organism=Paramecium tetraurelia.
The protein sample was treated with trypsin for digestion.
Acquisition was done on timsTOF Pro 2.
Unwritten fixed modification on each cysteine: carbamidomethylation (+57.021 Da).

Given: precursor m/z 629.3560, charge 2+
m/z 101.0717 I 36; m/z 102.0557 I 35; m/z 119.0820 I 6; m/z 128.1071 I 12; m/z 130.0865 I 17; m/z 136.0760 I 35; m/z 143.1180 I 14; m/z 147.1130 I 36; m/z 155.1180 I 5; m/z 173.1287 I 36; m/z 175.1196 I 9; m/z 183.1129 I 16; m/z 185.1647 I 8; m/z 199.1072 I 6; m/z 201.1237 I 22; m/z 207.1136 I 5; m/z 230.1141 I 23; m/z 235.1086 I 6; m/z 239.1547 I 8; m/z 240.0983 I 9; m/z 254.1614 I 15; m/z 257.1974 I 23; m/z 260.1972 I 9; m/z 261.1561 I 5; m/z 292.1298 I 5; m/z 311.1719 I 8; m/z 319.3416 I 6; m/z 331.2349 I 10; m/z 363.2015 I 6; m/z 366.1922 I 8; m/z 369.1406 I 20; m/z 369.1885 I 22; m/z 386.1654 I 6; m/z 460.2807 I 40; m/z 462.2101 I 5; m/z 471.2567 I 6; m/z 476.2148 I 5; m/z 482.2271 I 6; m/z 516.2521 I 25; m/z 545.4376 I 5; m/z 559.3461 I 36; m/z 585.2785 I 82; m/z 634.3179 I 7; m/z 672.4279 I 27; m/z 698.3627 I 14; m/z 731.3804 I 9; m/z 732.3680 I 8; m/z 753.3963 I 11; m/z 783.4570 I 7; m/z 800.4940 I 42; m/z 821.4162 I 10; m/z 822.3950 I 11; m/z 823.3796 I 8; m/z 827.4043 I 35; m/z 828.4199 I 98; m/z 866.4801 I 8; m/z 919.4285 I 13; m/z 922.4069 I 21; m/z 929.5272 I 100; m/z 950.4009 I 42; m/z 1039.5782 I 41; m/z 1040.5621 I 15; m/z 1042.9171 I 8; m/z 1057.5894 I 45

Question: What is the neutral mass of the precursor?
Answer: 1256.697 Da [(m/z − 1.00728) × 2].

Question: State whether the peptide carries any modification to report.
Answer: Nope.

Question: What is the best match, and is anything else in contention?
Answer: VTQEQLVEAIK
Estimated probability: 99%
Close rivals: n/a

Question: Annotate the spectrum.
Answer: y1 147.1130 | y2 260.1972 | y3 331.2349 | y4 460.2807 | y5 559.3461 | y6 672.4279 | y7 800.4940 | y8 929.5272 | y9 1057.5894 | b2 201.1237 | y1-NH3 130.0865 | y7-NH3 783.4570 | y9-H2O 1039.5782 | y9-NH3 1040.5621 | b2-H2O 183.1129 | b3-H2O 311.1719 | a2 173.1287 | internal QEQ 386.1654 | imm(Q) 101.0717 | imm(E) 102.0557

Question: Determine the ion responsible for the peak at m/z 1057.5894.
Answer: m/z 1057.5894 is y9: the last 9 residues (QEQLVEAIK), charge 1+.

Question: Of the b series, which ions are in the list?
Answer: b2.

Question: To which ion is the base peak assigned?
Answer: Ion y8 is the peak at m/z 929.5272: the last 8 residues (EQLVEAIK), charge 1+.

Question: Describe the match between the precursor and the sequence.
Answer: The calculated m/z equals 629.3561; accordingly, the error equals -0.1 ppm.